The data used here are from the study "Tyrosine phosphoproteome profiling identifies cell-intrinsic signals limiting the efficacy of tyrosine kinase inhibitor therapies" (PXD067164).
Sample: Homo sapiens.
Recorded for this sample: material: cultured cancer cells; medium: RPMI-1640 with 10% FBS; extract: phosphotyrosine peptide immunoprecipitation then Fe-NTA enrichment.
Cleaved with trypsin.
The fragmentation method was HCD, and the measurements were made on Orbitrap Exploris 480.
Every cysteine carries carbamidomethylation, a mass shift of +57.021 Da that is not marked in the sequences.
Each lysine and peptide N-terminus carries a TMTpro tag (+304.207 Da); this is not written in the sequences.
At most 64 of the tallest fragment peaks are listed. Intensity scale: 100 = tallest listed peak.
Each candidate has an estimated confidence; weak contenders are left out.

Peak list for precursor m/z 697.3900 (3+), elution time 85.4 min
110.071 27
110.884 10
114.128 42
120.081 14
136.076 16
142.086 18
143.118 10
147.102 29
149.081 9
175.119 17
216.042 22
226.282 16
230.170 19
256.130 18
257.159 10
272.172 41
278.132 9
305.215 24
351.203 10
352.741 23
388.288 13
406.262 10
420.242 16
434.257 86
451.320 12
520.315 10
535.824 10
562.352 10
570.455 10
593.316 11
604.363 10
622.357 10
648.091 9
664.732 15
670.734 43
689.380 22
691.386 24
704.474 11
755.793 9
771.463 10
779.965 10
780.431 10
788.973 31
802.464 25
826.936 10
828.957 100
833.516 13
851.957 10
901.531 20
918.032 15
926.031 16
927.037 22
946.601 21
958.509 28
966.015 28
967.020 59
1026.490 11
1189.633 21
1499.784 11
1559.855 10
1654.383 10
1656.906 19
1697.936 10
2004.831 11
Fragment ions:
828.957	y11++
434.257	b1+
272.172	y2+
802.464	b5+
691.386	precursor-H2O+++
305.215	intact tag
352.741	y3++
216.042	imm. Y(ph)
689.380	b4+
946.601	y5+
1189.633	y6+
901.531	b6+
1656.906	y11+
256.130	internal PGT
175.119	y1+
136.076	imm. Y
664.732	precursor-H3PO4+++
833.516	y4+
704.474	y3+
780.431	y10++
1559.855	y10+
562.352	internal EK
406.262	a1+
First choice: EPGTLVY[Phospho]IEKPR
Match probability: 0.99
Runners-up: -
Mods: phosphorylation on Y7
Calculated monoisotopic mass: 2089.1470 Da
Precursor mass error: +0.6 ppm
Share of listed intensity explained: 46%
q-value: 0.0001
From protein: Sickle tail protein homolog (KIAA1217, Q5T5P2)
Protein positions: 514-525
Species: Homo sapiens
Stretches of unproven order: G3-T4